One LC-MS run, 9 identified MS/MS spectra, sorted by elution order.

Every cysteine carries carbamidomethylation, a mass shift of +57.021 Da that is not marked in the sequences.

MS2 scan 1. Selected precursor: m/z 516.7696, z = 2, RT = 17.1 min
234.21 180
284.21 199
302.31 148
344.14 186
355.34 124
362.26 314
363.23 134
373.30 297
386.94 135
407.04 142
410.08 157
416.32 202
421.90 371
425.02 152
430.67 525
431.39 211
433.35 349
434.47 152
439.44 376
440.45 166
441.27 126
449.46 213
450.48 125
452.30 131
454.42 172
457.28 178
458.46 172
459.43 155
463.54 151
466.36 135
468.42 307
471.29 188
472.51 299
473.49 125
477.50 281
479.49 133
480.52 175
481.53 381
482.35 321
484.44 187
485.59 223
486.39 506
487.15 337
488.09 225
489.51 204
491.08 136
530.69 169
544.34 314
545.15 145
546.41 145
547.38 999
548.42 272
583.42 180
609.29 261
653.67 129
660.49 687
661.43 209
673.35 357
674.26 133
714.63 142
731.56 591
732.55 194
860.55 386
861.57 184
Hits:
* ATEALNAQSK (99%)
Protein match: Present in the outer mitochondrial membrane proteome 22 (TCDM_08534, V5BGP9)
Location: 202-211
Precursor neutral mass: 1031.525 Da
Peak assignments:
234.21 180 y2
284.21 199 b3-H2O
302.31 148 b3
344.14 186 none
355.34 124 b4-H2O
362.26 314 y3
363.23 134 none
373.30 297 b4
386.94 135 none
407.04 142 none
410.08 157 none
416.32 202 y4-NH3
421.90 371 none
425.02 152 none
430.67 525 none
431.39 211 none
433.35 349 y4
434.47 152 none
439.44 376 none
440.45 166 none
441.27 126 none
449.46 213 none
450.48 125 none
452.30 131 none
454.42 172 none
457.28 178 none
458.46 172 none
459.43 155 none
463.54 151 none
466.36 135 none
468.42 307 none
471.29 188 none
472.51 299 none
473.49 125 none
477.50 281 none
479.49 133 none
480.52 175 none
481.53 381 y9²⁺
482.35 321 none
484.44 187 none
485.59 223 none
486.39 506 b5
487.15 337 none
488.09 225 none
489.51 204 none
491.08 136 none
530.69 169 none
544.34 314 none
545.15 145 none
546.41 145 none
547.38 999 y5
548.42 272 y5 13C
583.42 180 b6-NH3
609.29 261 none
653.67 129 none
660.49 687 y6
661.43 209 y6 13C
673.35 357 none
674.26 133 none
714.63 142 none
731.56 591 y7
732.55 194 y7 13C
860.55 386 y8
861.57 184 y8 13C

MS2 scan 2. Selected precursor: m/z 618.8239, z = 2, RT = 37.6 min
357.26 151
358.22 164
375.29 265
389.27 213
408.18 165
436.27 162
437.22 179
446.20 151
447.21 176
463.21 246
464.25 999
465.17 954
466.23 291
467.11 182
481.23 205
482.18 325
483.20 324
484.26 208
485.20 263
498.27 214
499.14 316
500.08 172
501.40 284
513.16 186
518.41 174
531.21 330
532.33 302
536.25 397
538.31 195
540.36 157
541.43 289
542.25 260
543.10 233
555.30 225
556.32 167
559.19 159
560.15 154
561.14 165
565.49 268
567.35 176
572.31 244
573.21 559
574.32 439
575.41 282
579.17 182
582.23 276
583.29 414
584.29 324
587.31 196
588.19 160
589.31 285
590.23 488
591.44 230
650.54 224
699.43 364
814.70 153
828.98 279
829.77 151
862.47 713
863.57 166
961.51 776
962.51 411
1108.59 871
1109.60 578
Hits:
* KFVYYFGGQK (99%)
Protein match: pyruvate, phosphate dikinase (TCDM_00696, V5BBD4)
Location: 5-14
Precursor neutral mass: 1235.633 Da
Peak assignments:
357.26 151 b3-H2O
358.22 164 b3-NH3
375.29 265 b3
389.27 213 y4
408.18 165 none
436.27 162 none
437.22 179 none
446.20 151 none
447.21 176 none
463.21 246 none
464.25 999 none
465.17 954 none
466.23 291 none
467.11 182 none
481.23 205 y8²⁺
482.18 325 none
483.20 324 none
484.26 208 none
485.20 263 none
498.27 214 none
499.14 316 none
500.08 172 none
501.40 284 none
513.16 186 none
518.41 174 none
531.21 330 none
532.33 302 none
536.25 397 y5
538.31 195 b4
540.36 157 none
541.43 289 none
542.25 260 none
543.10 233 none
555.30 225 none
556.32 167 none
559.19 159 none
560.15 154 none
561.14 165 none
565.49 268 none
567.35 176 none
572.31 244 none
573.21 559 none
574.32 439 none
575.41 282 none
579.17 182 none
582.23 276 none
583.29 414 none
584.29 324 none
587.31 196 none
588.19 160 none
589.31 285 none
590.23 488 none
591.44 230 none
650.54 224 none
699.43 364 y6
814.70 153 none
828.98 279 none
829.77 151 none
862.47 713 y7
863.57 166 y7 13C
961.51 776 y8
962.51 411 none
1108.59 871 y9
1109.60 578 y9 13C

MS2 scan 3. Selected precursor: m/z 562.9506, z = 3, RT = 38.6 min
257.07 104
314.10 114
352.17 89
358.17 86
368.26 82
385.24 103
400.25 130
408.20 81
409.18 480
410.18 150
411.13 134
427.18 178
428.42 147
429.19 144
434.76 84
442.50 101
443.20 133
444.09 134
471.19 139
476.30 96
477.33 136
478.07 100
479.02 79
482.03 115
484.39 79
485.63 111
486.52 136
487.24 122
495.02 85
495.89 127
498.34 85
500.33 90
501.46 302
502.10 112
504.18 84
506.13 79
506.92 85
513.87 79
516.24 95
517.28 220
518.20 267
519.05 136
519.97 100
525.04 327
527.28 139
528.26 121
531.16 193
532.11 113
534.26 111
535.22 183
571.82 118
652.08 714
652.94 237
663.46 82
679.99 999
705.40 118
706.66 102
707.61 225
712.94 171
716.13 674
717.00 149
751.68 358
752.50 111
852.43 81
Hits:
* GGAAQCWTLDVKPQR (99%)
Protein match: 2-hydroxy-3-oxopropionate reductase (TCDM_06272, V5DD27)
Location: 210-224
Precursor neutral mass: 1685.830 Da
Peak assignments:
257.07 104 b4
314.10 114 none
352.17 89 none
358.17 86 none
368.26 82 none
385.24 103 b5
400.25 130 y3
408.20 81 none
409.18 480 none
410.18 150 none
411.13 134 none
427.18 178 none
428.42 147 none
429.19 144 none
434.76 84 none
442.50 101 none
443.20 133 none
444.09 134 none
471.19 139 none
476.30 96 none
477.33 136 none
478.07 100 none
479.02 79 none
482.03 115 none
484.39 79 none
485.63 111 none
486.52 136 none
487.24 122 none
495.02 85 none
495.89 127 none
498.34 85 none
500.33 90 none
501.46 302 y12³⁺
502.10 112 none
504.18 84 none
506.13 79 none
506.92 85 none
513.87 79 none
516.24 95 none
517.28 220 none
518.20 267 none
519.05 136 none
519.97 100 none
525.04 327 y13³⁺
527.28 139 none
528.26 121 none
531.16 193 none
532.11 113 none
534.26 111 none
535.22 183 none
571.82 118 none
652.08 714 y10²⁺
652.94 237 none
663.46 82 none
679.99 999 none
705.40 118 none
706.66 102 none
707.61 225 none
712.94 171 none
716.13 674 y11²⁺
717.00 149 none
751.68 358 y12²⁺
752.50 111 none
852.43 81 none

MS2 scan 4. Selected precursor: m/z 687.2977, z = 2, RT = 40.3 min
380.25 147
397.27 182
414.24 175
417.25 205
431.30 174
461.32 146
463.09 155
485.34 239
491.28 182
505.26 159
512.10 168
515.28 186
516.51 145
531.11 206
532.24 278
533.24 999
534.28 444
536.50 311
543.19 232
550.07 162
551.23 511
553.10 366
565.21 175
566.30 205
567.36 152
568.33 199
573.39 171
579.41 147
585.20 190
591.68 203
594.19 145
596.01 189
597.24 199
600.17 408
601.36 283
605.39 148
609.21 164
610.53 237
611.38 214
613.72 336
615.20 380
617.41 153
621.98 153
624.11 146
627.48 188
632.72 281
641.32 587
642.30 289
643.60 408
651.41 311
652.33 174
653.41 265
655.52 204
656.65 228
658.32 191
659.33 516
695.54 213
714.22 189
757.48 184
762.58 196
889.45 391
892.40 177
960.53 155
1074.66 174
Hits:
* AVENAPLPM(ox)GDDE (90%)
Protein match: GTP-binding nuclear protein (C3747_137g57, A0A2V2WJU9)
Location: 205-217
Precursor neutral mass: 1372.581 Da
Peak assignments:
380.25 147 none
397.27 182 b4-NH3
414.24 175 b4
417.25 205 y4-H2O
431.30 174 none
461.32 146 none
463.09 155 none
485.34 239 b5
491.28 182 none
505.26 159 none
512.10 168 none
515.28 186 none
516.51 145 none
531.11 206 none
532.24 278 none
533.24 999 none
534.28 444 none
536.50 311 none
543.19 232 none
550.07 162 none
551.23 511 none
553.10 366 none
565.21 175 none
566.30 205 none
567.36 152 none
568.33 199 none
573.39 171 none
579.41 147 none
585.20 190 none
591.68 203 none
594.19 145 none
596.01 189 none
597.24 199 none
600.17 408 none
601.36 283 none
605.39 148 none
609.21 164 none
610.53 237 none
611.38 214 none
613.72 336 none
615.20 380 none
617.41 153 none
621.98 153 none
624.11 146 none
627.48 188 none
632.72 281 none
641.32 587 none
642.30 289 none
643.60 408 none
651.41 311 none
652.33 174 none
653.41 265 none
655.52 204 none
656.65 228 none
658.32 191 none
659.33 516 none
695.54 213 b7
714.22 189 none
757.48 184 none
762.58 196 none
889.45 391 y8
892.40 177 none
960.53 155 y9
1074.66 174 y10

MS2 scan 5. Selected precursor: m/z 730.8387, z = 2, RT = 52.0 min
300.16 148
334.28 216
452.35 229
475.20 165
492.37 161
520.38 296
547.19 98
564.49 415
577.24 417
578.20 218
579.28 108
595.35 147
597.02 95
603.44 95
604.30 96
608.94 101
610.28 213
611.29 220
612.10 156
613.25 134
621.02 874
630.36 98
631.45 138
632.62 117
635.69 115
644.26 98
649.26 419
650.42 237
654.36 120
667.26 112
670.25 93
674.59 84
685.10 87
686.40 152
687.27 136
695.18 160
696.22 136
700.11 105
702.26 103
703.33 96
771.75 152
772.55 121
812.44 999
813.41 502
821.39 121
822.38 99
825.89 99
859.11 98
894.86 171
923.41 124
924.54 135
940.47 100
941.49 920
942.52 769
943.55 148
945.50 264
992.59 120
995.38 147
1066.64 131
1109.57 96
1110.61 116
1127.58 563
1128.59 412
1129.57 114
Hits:
* GYLWESDGTGTFK (99%)
Protein match: Heat shock protein (TCDM_01572, V5DQB4)
Location: 265-277
Precursor neutral mass: 1459.663 Da
Peak assignments:
300.16 148 none
334.28 216 b3
452.35 229 y4
475.20 165 none
492.37 161 a4
520.38 296 b4
547.19 98 none
564.49 415 y10²⁺
577.24 417 none
578.20 218 none
579.28 108 none
595.35 147 none
597.02 95 none
603.44 95 none
604.30 96 none
608.94 101 none
610.28 213 y6
611.29 220 none
612.10 156 none
613.25 134 none
621.02 874 y11²⁺
630.36 98 none
631.45 138 b5-H2O
632.62 117 none
635.69 115 none
644.26 98 none
649.26 419 b5
650.42 237 none
654.36 120 none
667.26 112 none
670.25 93 none
674.59 84 none
685.10 87 none
686.40 152 none
687.27 136 none
695.18 160 none
696.22 136 none
700.11 105 none
702.26 103 none
703.33 96 none
771.75 152 none
772.55 121 none
812.44 999 y8
813.41 502 y8 13C
821.39 121 none
822.38 99 none
825.89 99 none
859.11 98 none
894.86 171 none
923.41 124 none
924.54 135 none
940.47 100 none
941.49 920 y9
942.52 769 none
943.55 148 none
945.50 264 none
992.59 120 none
995.38 147 none
1066.64 131 b10
1109.57 96 y10-H2O
1110.61 116 none
1127.58 563 y10
1128.59 412 y10 13C
1129.57 114 none

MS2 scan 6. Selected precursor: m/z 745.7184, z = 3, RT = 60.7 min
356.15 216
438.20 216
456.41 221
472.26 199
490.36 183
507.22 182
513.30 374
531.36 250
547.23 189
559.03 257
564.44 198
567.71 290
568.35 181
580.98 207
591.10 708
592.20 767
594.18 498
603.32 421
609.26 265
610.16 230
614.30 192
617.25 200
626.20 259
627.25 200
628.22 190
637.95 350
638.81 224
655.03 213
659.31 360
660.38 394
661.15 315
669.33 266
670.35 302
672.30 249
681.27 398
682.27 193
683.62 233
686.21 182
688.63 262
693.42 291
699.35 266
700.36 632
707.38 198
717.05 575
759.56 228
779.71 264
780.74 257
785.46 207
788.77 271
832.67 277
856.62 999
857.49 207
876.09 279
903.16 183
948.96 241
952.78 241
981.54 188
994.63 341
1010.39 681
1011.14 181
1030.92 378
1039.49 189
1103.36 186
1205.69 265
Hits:
* SSGAAYENIQLASSPVFGPALR (90%)
Protein match: Uncharacterized protein (TCDM_08541, V5BGQ4)
Location: 76-97
Precursor neutral mass: 2234.133 Da
Peak assignments:
356.15 216 b5-H2O
438.20 216 none
456.41 221 y4
472.26 199 none
490.36 183 none
507.22 182 none
513.30 374 y5
531.36 250 none
547.23 189 none
559.03 257 b11-H2O²⁺
564.44 198 none
567.71 290 none
568.35 181 none
580.98 207 none
591.10 708 none
592.20 767 none
594.18 498 none
603.32 421 b12²⁺
609.26 265 none
610.16 230 none
614.30 192 none
617.25 200 none
626.20 259 none
627.25 200 none
628.22 190 none
637.95 350 b13-H2O²⁺
638.81 224 none
655.03 213 none
659.31 360 none
660.38 394 y6
661.15 315 none
669.33 266 none
670.35 302 none
672.30 249 y13²⁺
681.27 398 b14-H2O²⁺
682.27 193 none
683.62 233 none
686.21 182 none
688.63 262 none
693.42 291 none
699.35 266 none
700.36 632 none
707.38 198 none
717.05 575 none
759.56 228 y7
779.71 264 none
780.74 257 none
785.46 207 y15²⁺
788.77 271 b16²⁺
832.67 277 none
856.62 999 y8
857.49 207 y8 13C
876.09 279 none
903.16 183 none
948.96 241 none
952.78 241 none
981.54 188 none
994.63 341 none
1010.39 681 none
1011.14 181 none
1030.92 378 b21²⁺ or y20²⁺
1039.49 189 none
1103.36 186 none
1205.69 265 b12

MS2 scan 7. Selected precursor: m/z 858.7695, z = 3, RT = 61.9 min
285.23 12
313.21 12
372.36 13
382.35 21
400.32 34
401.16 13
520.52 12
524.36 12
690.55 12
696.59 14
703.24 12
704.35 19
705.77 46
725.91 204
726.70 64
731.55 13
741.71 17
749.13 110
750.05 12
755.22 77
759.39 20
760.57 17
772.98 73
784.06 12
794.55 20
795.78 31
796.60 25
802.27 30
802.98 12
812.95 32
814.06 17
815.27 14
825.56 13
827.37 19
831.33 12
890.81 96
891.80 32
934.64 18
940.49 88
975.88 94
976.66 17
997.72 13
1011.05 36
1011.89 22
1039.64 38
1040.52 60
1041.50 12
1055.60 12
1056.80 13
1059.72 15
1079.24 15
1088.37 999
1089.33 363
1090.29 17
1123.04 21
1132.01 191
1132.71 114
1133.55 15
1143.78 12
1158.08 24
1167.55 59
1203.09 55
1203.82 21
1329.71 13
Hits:
* GLAASPGAAVGQIVFDADSAKEWSAR (90%)
Protein match: pyruvate, phosphate dikinase (TCDM_00696, V5BBD4)
Location: 423-448
Precursor neutral mass: 2573.287 Da
Peak assignments:
285.23 12 none
313.21 12 none
372.36 13 none
382.35 21 b5-H2O
400.32 34 b5
401.16 13 b5 13C
520.52 12 none
524.36 12 none
690.55 12 none
696.59 14 none
703.24 12 none
704.35 19 none
705.77 46 none
725.91 204 y21³⁺
726.70 64 none
731.55 13 none
741.71 17 none
749.13 110 y22-H2O³⁺ or y22-NH3³⁺
750.05 12 none
755.22 77 none
759.39 20 y6-NH3
760.57 17 none
772.98 73 none
784.06 12 none
794.55 20 none
795.78 31 none
796.60 25 none
802.27 30 y24³⁺
802.98 12 none
812.95 32 none
814.06 17 none
815.27 14 none
825.56 13 none
827.37 19 none
831.33 12 none
890.81 96 y16²⁺ or b20-H2O²⁺
891.80 32 none
934.64 18 none
940.49 88 none
975.88 94 y18²⁺
976.66 17 none
997.72 13 none
1011.05 36 y19²⁺
1011.89 22 none
1039.64 38 y20²⁺
1040.52 60 none
1041.50 12 none
1055.60 12 none
1056.80 13 none
1059.72 15 none
1079.24 15 none
1088.37 999 y21²⁺
1089.33 363 none
1090.29 17 none
1123.04 21 none
1132.01 191 y22²⁺
1132.71 114 none
1133.55 15 none
1143.78 12 none
1158.08 24 y23-H2O²⁺
1167.55 59 y23²⁺
1203.09 55 y24²⁺
1203.82 21 none
1329.71 13 none

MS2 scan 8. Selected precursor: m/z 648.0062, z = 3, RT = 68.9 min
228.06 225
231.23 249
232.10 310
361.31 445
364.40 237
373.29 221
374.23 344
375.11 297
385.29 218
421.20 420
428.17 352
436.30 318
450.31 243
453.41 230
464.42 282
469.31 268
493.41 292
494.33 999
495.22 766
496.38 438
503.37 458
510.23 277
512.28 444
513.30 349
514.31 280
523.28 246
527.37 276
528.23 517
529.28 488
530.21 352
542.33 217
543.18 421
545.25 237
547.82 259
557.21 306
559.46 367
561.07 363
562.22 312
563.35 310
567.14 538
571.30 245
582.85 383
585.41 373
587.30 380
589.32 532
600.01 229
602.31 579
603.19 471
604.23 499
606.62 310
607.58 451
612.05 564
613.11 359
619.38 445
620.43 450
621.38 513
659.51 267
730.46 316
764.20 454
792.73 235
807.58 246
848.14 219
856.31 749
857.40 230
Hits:
* TEVTPLQALQMANEIAGR (90%)
Protein match: Putative glutamine hydrolysing (Not ammonia-dependent) carbomoyl phosphate synthase,putative (TCDM_06188, V5BH92)
Location: 762-779
Precursor neutral mass: 1940.997 Da
Peak assignments:
228.06 225 none
231.23 249 b2
232.10 310 y2
361.31 445 none
364.40 237 none
373.29 221 none
374.23 344 none
375.11 297 none
385.29 218 none
421.20 420 none
428.17 352 none
436.30 318 none
450.31 243 none
453.41 230 none
464.42 282 none
469.31 268 none
493.41 292 none
494.33 999 none
495.22 766 none
496.38 438 none
503.37 458 none
510.23 277 b5-H2O
512.28 444 none
513.30 349 none
514.31 280 none
523.28 246 none
527.37 276 y5-H2O
528.23 517 b5
529.28 488 none
530.21 352 none
542.33 217 none
543.18 421 none
545.25 237 y5
547.82 259 none
557.21 306 none
559.46 367 none
561.07 363 none
562.22 312 none
563.35 310 none
567.14 538 none
571.30 245 none
582.85 383 none
585.41 373 none
587.30 380 y11²⁺
589.32 532 none
600.01 229 none
602.31 579 none
603.19 471 none
604.23 499 none
606.62 310 none
607.58 451 none
612.05 564 none
613.11 359 none
619.38 445 none
620.43 450 none
621.38 513 none
659.51 267 y6
730.46 316 y7
764.20 454 b14²⁺
792.73 235 none
807.58 246 none
848.14 219 none
856.31 749 b16²⁺ or y16²⁺
857.40 230 none

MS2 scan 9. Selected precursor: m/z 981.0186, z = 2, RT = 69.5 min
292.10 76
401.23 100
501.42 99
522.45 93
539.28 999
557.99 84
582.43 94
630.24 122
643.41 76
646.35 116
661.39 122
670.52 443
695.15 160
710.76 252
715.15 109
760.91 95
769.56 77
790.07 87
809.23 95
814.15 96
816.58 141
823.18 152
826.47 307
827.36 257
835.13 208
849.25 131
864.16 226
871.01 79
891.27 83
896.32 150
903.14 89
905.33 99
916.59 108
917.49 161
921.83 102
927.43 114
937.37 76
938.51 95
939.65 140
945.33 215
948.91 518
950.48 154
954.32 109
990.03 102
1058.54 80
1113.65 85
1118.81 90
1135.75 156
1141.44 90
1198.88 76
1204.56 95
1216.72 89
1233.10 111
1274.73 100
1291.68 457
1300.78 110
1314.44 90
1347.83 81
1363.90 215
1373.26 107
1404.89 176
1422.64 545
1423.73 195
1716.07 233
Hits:
* NVIFLTNDAFGVMPPVAR (90%)
Precursor neutral mass: 1960.023 Da
Peak assignments:
292.10 76 none
401.23 100 none
501.42 99 none
522.45 93 none
539.28 999 y5
557.99 84 none
582.43 94 none
630.24 122 none
643.41 76 none
646.35 116 none
661.39 122 none
670.52 443 y6
695.15 160 none
710.76 252 none
715.15 109 none
760.91 95 none
769.56 77 y7
790.07 87 none
809.23 95 none
814.15 96 none
816.58 141 none
823.18 152 none
826.47 307 y8
827.36 257 none
835.13 208 none
849.25 131 none
864.16 226 none
871.01 79 none
891.27 83 none
896.32 150 none
903.14 89 none
905.33 99 none
916.59 108 none
917.49 161 b8
921.83 102 none
927.43 114 none
937.37 76 none
938.51 95 none
939.65 140 none
945.33 215 none
948.91 518 none
950.48 154 none
954.32 109 none
990.03 102 none
1058.54 80 none
1113.65 85 none
1118.81 90 none
1135.75 156 b10
1141.44 90 none
1198.88 76 none
1204.56 95 none
1216.72 89 none
1233.10 111 none
1274.73 100 b12-NH3
1291.68 457 b12
1300.78 110 none
1314.44 90 none
1347.83 81 none
1363.90 215 none
1373.26 107 none
1404.89 176 none
1422.64 545 b13
1423.73 195 b13 13C
1716.07 233 b16

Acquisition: Sample: Trypanosoma cruzi Dm28c. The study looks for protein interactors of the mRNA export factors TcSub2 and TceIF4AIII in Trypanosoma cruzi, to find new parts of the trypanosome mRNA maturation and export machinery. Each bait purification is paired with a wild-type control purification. Experimental condition: strain: Dm28c; genotype: wild type. Protease: trypsin. Tandem mass spectra were obtained on LTQ Orbitrap XL ETD. MS2 resolution: low (0.5 m/z tolerance).